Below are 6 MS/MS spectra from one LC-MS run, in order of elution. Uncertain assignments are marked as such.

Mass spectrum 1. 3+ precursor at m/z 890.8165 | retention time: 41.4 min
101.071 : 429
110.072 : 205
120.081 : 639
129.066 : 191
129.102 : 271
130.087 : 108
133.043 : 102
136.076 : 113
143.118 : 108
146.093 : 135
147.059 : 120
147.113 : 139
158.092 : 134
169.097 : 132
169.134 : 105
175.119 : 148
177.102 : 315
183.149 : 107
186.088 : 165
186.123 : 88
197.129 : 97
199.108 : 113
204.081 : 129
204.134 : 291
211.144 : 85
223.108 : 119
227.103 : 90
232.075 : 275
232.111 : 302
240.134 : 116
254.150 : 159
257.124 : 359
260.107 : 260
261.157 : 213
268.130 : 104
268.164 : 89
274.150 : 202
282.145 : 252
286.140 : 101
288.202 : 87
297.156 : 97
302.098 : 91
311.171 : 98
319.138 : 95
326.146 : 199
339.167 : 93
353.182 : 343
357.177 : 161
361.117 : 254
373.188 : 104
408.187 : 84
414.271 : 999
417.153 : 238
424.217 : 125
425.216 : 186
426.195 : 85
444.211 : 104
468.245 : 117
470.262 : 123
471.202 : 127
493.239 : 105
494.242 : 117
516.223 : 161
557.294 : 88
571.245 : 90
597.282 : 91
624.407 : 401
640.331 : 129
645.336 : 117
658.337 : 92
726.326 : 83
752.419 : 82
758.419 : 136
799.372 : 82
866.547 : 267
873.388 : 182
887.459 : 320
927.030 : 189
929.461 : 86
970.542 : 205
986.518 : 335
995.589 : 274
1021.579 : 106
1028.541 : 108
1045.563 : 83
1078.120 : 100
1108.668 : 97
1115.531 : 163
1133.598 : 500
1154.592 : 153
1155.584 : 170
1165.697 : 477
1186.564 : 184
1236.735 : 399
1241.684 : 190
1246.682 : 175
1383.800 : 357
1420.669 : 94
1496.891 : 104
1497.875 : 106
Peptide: AGQC(cam)VLTSPTSALFAGIEGGKPIPLGK at M+1
Estimated confidence: 99%
Mods: carbamidomethylation on C4; Neutral mass: 2669.428 Da (M+1 peak)
Labelled peaks: 147.113 -> y1 +K, 204.134 -> y2 +G, 414.271 -> y4 +PL, 624.407 -> y6 +PI, 866.547 -> y9 +GGK, 995.589 -> y10 +E, 1108.668 -> y11 +I, 1165.697 -> y12 +G, 1236.735 -> y13 +A, 1383.800 -> y14 +F, 1496.891 -> y15 +L, 927.030 -> y19 2+, 970.542 -> y20 2+ +S, 129.066 -> b2 +AG, 257.124 -> b3 +Q, 417.153 -> b4 +C(cam), 516.223 -> b5 +V, 129.102 -> y1-H2O, 130.087 -> y1-NH3, 186.123 -> y2-H2O, 799.372 -> b8-H2O, 101.071 -> a2, 268.130 -> internal TSP-H2O, 268.164 -> internal PLG, 286.140 -> internal TSP, 357.177 -> internal PTSA, 373.188 -> internal C(cam)VL, 470.262 -> internal PTSAL, 120.081 -> immonium F, 133.043 -> immonium C(cam)

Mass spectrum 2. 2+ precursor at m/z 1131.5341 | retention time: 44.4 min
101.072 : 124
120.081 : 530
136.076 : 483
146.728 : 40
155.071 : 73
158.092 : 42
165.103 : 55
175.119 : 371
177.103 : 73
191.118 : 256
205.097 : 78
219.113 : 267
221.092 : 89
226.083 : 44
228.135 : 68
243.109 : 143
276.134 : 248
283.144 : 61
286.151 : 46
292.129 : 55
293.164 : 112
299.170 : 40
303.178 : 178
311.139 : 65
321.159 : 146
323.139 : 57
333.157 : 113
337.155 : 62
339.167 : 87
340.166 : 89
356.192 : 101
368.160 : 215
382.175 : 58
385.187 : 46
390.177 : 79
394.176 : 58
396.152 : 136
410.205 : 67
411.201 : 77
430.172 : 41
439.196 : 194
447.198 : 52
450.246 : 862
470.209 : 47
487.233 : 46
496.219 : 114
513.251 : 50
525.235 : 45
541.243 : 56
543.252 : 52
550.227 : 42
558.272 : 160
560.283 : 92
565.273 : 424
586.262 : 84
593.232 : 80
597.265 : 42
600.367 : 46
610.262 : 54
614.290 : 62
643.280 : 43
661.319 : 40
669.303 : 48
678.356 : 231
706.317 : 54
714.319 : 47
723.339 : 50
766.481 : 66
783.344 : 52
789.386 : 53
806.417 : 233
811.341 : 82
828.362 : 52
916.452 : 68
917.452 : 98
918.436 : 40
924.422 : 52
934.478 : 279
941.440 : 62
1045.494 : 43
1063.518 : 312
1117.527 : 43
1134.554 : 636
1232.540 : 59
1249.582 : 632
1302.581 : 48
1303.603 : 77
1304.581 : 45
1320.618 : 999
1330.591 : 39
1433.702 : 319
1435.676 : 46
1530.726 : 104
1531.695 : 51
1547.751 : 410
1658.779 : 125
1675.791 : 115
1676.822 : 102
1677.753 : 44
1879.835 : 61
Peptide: AFYGFQNLADAEQQLDFQR at M+1
Estimated confidence: 99%
Mods: none; Neutral mass: 2261.054 Da (M+1 peak)
Labelled peaks: 175.119 -> y1 +R, 303.178 -> y2 +Q, 450.246 -> y3 +F, 565.273 -> y4 +D, 678.356 -> y5 +L, 806.417 -> y6 +Q, 934.478 -> y7 +Q, 1063.518 -> y8 +E, 1134.554 -> y9 +A, 1249.582 -> y10 +D, 1320.618 -> y11 +A, 1433.702 -> y12 +L, 1547.751 -> y13 +N, 1675.791 -> y14 +Q, 219.113 -> b2 +AF, 382.175 -> b3 +Y, 439.196 -> b4 +G, 586.262 -> b5 +F, 714.319 -> b6 +Q, 828.362 -> b7 +N, 158.092 -> y1-NH3, 286.151 -> y2-NH3, 789.386 -> y6-NH3, 917.452 -> y7-NH3, 1117.527 -> y9-NH3, 1303.603 -> y11-NH3, 1530.726 -> y13-NH3, 1658.779 -> y14-NH3, 811.341 -> b7-NH3, 924.422 -> b8-NH3, 191.118 -> a2, 411.201 -> a4, 558.272 -> a5, 177.103 -> internal GF-CO, 205.097 -> internal GF, 221.092 -> internal YG, 228.135 -> internal NL, 243.109 -> internal QN, 276.134 -> internal FQ, 283.144 -> internal FY-CO, 299.170 -> internal NLA, 311.139 -> internal FY, 333.157 -> internal GFQ, 356.192 -> internal QNL, 368.160 -> internal FYG, 390.177 -> internal FQN, 447.198 -> internal GFQN, 496.219 -> internal YGFQ, 101.072 -> immonium Q, 120.081 -> immonium F, 136.076 -> immonium Y

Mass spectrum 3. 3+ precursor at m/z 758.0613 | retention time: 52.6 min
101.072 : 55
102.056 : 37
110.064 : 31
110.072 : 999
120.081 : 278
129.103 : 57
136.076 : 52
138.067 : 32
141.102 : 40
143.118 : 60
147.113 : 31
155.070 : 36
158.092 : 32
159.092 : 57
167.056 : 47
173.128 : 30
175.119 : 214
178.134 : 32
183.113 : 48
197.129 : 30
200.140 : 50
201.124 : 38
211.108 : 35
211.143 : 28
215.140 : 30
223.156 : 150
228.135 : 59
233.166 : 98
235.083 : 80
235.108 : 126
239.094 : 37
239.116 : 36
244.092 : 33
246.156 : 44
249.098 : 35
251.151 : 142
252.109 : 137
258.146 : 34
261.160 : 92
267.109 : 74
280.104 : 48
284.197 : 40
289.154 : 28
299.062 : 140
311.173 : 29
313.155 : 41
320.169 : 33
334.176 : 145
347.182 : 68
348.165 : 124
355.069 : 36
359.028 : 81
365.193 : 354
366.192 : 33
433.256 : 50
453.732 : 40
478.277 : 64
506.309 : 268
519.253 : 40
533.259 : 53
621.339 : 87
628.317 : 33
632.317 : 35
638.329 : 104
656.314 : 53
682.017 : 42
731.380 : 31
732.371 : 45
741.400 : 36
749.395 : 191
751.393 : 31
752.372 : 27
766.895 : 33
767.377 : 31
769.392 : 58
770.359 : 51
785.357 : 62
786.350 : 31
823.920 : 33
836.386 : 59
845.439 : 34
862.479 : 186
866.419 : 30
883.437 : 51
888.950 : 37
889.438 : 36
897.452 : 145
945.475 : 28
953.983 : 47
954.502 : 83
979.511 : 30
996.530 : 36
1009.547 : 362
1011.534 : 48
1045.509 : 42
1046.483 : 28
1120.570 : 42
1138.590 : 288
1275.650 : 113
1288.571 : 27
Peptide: INHIFNSGLHEFLQDFIAR at M+1
Estimated confidence: 99%
Mods: none; Neutral mass: 2271.162 Da (M+1 peak)
Labelled peaks: 175.119 -> y1 +R, 246.156 -> y2 +A, 506.309 -> y4 +FI, 621.339 -> y5 +D, 311.173 -> y5 2+, 749.395 -> y6 +Q, 862.479 -> y7 +L, 1009.547 -> y8 +F, 1138.590 -> y9 +E, 1275.650 -> y10 +H, 638.329 -> y10 2+, 766.895 -> y13 2+ +SGL, 823.920 -> y14 2+ +N, 897.452 -> y15 2+ +F, 682.017 -> y17 3+ +HI, 228.135 -> b2 +IN, 365.193 -> b3 +H, 478.277 -> b4 +I, 883.437 -> b8, 996.530 -> b9 +L, 158.092 -> y1-NH3, 731.380 -> y6-H2O, 732.371 -> y6-NH3, 366.192 -> y6-H2O 2+, 1120.570 -> y9-H2O, 945.475 -> y16-NH3 2+, 211.108 -> b2-NH3, 347.182 -> b3-H2O, 348.165 -> b3-NH3, 866.419 -> b8-NH3, 200.140 -> a2, 223.156 -> internal HI-CO, 233.166 -> internal IF-CO, 239.116 -> internal HE-CO, 244.092 -> internal QD, 249.098 -> internal HE-H2O, 251.151 -> internal HI, 252.109 -> internal NH, 258.146 -> internal SGL, 261.160 -> internal IF, 267.109 -> internal HE, 101.072 -> immonium Q, 102.056 -> immonium E, 110.072 -> immonium H, 120.081 -> immonium F

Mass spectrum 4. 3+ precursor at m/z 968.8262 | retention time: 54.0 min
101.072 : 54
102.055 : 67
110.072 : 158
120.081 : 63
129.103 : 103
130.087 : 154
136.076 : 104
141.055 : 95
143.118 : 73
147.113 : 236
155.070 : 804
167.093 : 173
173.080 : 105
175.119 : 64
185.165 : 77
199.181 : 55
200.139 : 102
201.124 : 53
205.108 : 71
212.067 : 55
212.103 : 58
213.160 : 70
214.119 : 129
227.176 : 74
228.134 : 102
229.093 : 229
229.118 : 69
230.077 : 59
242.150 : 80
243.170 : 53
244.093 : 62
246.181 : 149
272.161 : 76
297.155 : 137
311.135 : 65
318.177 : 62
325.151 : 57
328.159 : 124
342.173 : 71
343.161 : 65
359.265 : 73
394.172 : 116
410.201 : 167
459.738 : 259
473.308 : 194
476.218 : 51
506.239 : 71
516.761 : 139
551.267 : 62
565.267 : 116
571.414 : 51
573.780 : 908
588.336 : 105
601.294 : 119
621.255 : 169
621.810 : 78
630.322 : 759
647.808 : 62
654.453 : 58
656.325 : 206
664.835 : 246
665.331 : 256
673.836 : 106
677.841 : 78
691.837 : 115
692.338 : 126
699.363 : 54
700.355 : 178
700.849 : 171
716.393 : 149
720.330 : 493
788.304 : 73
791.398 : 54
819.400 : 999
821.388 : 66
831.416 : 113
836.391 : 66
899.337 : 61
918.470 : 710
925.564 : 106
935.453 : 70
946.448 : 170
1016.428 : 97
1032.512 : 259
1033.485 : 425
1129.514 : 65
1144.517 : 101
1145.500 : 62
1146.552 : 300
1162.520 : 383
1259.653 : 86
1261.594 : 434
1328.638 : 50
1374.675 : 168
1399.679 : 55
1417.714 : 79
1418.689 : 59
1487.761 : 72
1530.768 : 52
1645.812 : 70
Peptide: H(cam)PDVDVVVNNLSALLVESDDQDNLVK
Estimated confidence: 45%
Runners-up: HPD(cam)VDVVVNNLSALLVESDDQDNLVK 10%; (cam)-HPDVDVVVNNLSALLVESDDQDNLVK 10%; another sequence or form 35%
Localization is not certain.
Neutral mass: 2903.457 Da
Labelled peaks (best match): 147.113 -> y1 +K, 246.181 -> y2 +V, 359.265 -> y3 +L, 473.308 -> y4 +N, 588.336 -> y5 +D, 716.393 -> y6 +Q, 831.416 -> y7 +D, 946.448 -> y8 +D, 1033.485 -> y9 +S, 1162.520 -> y10 +E, 1261.594 -> y11 +V, 1374.675 -> y12 +L, 1487.761 -> y13 +L, 1645.812 -> y15 +SA, 506.239 -> b4, 621.255 -> b5 +D, 311.135 -> b5 2+, 720.330 -> b6 +V, 819.400 -> b7 +V, 410.201 -> b7 2+, 918.470 -> b8 +V, 459.738 -> b8 2+, 1032.512 -> b9 +N, 516.761 -> b9 2+, 1146.552 -> b10 +N, 573.780 -> b10 2+, 1259.653 -> b11 +L, 630.322 -> b11 2+, 673.836 -> b12 2+ +S, 1417.714 -> b13 +A, 129.103 -> y1-H2O, 130.087 -> y1-NH3, 699.363 -> y6-NH3, 1144.517 -> y10-H2O, 1145.500 -> y10-NH3, 1129.514 -> b10-NH3, 565.267 -> b10-NH3 2+, 621.810 -> b11-NH3 2+, 664.835 -> b12-H2O 2+, 665.331 -> b12-NH3 2+, 700.355 -> b13-H2O 2+, 700.849 -> b13-NH3 2+, 167.093 -> a1, 692.338 -> a6, 185.165 -> internal LV-CO, 199.181 -> internal LL-CO, 200.139 -> internal NL-CO, 201.124 -> internal LS, 213.160 -> internal LV, 214.119 -> internal VN, 227.176 -> internal LL, 228.134 -> internal NL, 229.093 -> internal NN, 229.118 -> internal VE, 230.077 -> internal DN, 244.093 -> internal DQ, 272.161 -> internal LSA, 328.159 -> internal VNN, 343.161 -> internal DNL, 101.072 -> immonium Q, 102.055 -> immonium E, 110.072 -> immonium H

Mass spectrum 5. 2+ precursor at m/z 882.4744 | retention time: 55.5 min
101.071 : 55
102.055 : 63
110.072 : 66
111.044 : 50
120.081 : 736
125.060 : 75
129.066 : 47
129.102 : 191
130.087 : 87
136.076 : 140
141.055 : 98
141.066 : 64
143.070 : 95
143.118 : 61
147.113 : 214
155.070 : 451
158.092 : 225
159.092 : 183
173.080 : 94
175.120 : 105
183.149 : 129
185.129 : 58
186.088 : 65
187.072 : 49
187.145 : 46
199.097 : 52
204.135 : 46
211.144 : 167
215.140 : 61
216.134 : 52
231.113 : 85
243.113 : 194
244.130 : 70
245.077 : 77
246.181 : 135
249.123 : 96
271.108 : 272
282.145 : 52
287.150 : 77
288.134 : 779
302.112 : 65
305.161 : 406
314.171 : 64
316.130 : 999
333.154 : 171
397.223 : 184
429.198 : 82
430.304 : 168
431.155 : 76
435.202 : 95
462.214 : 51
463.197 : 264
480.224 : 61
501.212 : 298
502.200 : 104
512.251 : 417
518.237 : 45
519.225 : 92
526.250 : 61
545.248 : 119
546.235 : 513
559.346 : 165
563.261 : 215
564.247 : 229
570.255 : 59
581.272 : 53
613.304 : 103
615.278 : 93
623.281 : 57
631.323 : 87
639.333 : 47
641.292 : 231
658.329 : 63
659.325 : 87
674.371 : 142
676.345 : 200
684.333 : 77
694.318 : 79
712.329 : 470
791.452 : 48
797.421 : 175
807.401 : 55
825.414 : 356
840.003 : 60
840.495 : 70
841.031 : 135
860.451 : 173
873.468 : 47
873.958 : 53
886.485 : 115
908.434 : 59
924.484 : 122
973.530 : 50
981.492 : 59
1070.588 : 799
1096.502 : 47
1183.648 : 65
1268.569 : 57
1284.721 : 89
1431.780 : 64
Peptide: (cam)-QFFTIPLWDEALVK
Estimated confidence: 75%
Runners-up: another sequence or form 25%
Neutral mass: 1762.934 Da
Labelled peaks: 147.113 -> y1 +K, 246.181 -> y2 +V, 430.304 -> y4 +AL, 559.346 -> y5 +E, 674.371 -> y6 +D, 860.451 -> y7 +W, 973.530 -> y8 +L, 1070.588 -> y9 +P, 1284.721 -> y11 +TI, 1431.780 -> y12 +F, 186.088 -> b1 +(cam)-Q, 333.154 -> b2 +F, 480.224 -> b3 +F, 581.272 -> b4 +T, 129.102 -> y1-H2O, 130.087 -> y1-NH3, 316.130 -> b2-NH3, 462.214 -> b3-H2O, 463.197 -> b3-NH3, 563.261 -> b4-H2O, 564.247 -> b4-NH3, 676.345 -> b5-H2O, 886.485 -> b7-H2O, 158.092 -> a1, 305.161 -> a2, 873.468 -> prec-H2O 2+, 873.958 -> prec-NH3 2+, 183.149 -> internal IP-CO, 185.129 -> internal AL, 187.145 -> internal TI-CO, 211.144 -> internal IP, 215.140 -> internal TI, 231.113 -> internal FT-H2O, 245.077 -> internal DE, 249.123 -> internal FT, 302.112 -> internal WD, 314.171 -> internal EAL, 397.223 -> internal PLW, 429.198 -> internal DEAL, 431.155 -> internal WDE, 512.251 -> internal PLWD, 641.292 -> internal PLWDE, 712.329 -> internal PLWDEA, 101.071 -> immonium Q, 102.055 -> immonium E, 120.081 -> immonium F, 159.092 -> immonium W

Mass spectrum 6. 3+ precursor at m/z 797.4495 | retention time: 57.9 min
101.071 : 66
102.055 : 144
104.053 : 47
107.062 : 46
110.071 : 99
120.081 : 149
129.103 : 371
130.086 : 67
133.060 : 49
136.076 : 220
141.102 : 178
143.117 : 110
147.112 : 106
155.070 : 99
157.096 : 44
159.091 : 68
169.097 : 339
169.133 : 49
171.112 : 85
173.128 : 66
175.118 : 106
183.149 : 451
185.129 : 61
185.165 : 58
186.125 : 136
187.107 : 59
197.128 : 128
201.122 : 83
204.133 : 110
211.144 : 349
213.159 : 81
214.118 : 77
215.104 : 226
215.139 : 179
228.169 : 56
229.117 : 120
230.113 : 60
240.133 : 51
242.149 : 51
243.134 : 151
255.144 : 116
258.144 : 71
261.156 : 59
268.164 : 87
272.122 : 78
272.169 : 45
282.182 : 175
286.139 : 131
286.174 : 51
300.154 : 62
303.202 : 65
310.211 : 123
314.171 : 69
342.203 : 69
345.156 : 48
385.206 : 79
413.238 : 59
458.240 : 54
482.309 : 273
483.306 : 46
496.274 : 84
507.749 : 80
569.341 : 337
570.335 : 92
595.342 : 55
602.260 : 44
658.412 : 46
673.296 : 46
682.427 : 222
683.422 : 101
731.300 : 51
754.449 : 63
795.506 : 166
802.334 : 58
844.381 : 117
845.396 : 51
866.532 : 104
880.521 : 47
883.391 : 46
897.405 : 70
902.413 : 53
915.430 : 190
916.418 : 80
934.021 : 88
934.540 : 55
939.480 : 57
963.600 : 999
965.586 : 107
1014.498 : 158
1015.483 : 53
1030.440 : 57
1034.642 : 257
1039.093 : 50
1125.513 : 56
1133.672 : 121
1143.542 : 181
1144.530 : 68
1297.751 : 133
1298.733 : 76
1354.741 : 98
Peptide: LETEEELAVEIVAPALLSPLPR at M+1
Estimated confidence: 99%
Mods: none; Neutral mass: 2389.327 Da (M+1 peak)
Labelled peaks: 175.118 -> y1 +R, 272.169 -> y2 +P, 482.309 -> y4 +PL, 569.341 -> y5 +S, 682.427 -> y6 +L, 795.506 -> y7 +L, 866.532 -> y8 +A, 963.600 -> y9 +P, 1034.642 -> y10 +A, 243.134 -> b2 +LE, 602.260 -> b5 +TEE, 731.300 -> b6 +E, 844.381 -> b7 +L, 915.430 -> b8 +A, 1014.498 -> b9 +V, 1143.542 -> b10 +E, 255.144 -> y2-NH3, 897.405 -> b8-H2O, 1125.513 -> b10-H2O, 215.139 -> a2, 240.133 -> internal APA, 268.164 -> internal VAP, 282.182 -> internal PAL, 300.154 -> internal AVE, 314.171 -> internal ELA, 342.203 -> internal VEI, 413.238 -> internal ELAV, 102.055 -> immonium E

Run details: The sample material stems from Methylomonas sp. Sample conditions: strain: DH-1; material: cells; medium: nitrate mineral salts medium with 20% methane. Digest: trypsin. Fragmentation: HCD; instrument: Q Exactive Plus.